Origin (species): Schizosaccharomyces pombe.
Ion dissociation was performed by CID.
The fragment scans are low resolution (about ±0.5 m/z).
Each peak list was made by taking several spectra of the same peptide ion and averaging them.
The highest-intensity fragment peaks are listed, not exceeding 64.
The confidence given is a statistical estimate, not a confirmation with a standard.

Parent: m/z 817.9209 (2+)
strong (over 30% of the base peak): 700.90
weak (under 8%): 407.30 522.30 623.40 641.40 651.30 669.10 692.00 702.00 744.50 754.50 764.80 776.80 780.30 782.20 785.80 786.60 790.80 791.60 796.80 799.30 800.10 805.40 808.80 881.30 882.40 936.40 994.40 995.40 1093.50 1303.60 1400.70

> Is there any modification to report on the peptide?
Yes. The peptide carries the following: oxidation on M13.

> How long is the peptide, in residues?
Number of residues: 14.

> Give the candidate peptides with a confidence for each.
{"FSPPLVITEEDLM[Oxidation]K": 0.99}

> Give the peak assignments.
641.40,b6
651.30,y5
700.90,y12^2
754.50,b7
780.30,y6
808.80,precursor-H2O^2
881.30,y7
882.40,y7+i
994.40,y8
995.40,y8+i
1303.60,y11

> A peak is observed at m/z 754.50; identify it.
The ion b7 accounts for m/z 754.50: the first 7 residues (FSPPLVI), charge 1+.

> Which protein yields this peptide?
Ornithine aminotransferase car2 (car2, Q9P7L5), residues 399 to 412.

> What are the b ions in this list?
b6 and b7.